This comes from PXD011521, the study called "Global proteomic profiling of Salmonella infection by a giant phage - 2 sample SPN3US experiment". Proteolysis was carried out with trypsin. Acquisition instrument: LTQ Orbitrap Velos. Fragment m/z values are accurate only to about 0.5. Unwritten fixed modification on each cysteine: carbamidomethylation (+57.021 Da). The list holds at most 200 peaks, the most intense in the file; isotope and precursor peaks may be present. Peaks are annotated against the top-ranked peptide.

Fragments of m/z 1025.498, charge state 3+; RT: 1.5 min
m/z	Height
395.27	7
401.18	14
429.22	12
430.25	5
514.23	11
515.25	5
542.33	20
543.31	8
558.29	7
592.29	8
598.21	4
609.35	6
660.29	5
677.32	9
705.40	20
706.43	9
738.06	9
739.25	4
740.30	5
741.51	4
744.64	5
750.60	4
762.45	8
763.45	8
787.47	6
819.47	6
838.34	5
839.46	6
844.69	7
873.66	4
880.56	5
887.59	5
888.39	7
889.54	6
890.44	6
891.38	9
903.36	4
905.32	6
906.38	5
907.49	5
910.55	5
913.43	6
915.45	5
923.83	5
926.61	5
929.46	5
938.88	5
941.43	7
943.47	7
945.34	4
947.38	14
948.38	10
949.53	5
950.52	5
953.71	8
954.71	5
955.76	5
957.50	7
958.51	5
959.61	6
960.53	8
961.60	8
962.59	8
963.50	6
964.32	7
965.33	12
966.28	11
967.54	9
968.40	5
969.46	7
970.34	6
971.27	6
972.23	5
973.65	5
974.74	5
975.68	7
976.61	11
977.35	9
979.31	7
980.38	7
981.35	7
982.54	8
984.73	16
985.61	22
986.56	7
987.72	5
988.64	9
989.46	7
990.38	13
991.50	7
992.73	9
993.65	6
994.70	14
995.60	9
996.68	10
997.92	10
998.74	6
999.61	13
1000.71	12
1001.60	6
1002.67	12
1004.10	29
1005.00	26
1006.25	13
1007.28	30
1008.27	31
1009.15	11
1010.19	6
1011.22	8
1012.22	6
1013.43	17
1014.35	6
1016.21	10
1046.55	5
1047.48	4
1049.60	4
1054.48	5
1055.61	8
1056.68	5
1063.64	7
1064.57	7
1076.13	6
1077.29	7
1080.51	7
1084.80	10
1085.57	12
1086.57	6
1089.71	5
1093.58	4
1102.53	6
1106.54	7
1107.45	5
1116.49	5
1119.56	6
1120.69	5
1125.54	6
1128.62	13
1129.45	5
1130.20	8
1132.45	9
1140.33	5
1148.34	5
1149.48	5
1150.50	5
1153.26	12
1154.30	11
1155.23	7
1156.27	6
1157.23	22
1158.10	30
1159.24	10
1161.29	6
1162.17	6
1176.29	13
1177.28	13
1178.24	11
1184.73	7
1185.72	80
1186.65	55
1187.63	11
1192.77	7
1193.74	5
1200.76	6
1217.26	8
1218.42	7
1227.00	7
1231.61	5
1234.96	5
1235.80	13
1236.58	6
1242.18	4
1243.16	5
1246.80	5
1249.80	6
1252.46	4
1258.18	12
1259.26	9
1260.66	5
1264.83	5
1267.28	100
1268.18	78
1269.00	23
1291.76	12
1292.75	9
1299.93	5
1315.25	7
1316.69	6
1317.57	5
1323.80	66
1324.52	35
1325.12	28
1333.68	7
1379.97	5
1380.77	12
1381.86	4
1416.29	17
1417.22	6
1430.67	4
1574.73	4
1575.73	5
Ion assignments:
429.22 → b4
542.33 → b5
543.31 → b5 13C
705.40 → b6
706.43 → b6 13C
762.45 → b7
947.38 → y8-H2O
948.38 → y8-H2O 13C
965.33 → y8
1055.61 → b20++
1080.51 → y9
1106.54 → b11
1107.45 → b11 13C
1128.62 → y20++
1157.23 → y21++
1185.72 → y22++
1267.28 → y23++
1291.76 → b24++
1316.69 → b13
1317.57 → b13 13C
1323.80 → y24++
1574.73 → y13
1575.73 → y13 13C
Sequence: FPAIIYGGSEAPIAIELDHDQVMNM[Oxidation]QAK [55%]; alternatively FPAIIYGGSEAPIAIELDHDQVM[Oxidation]NMQAK [30%]
Precursor neutral mass: 3073.472 Da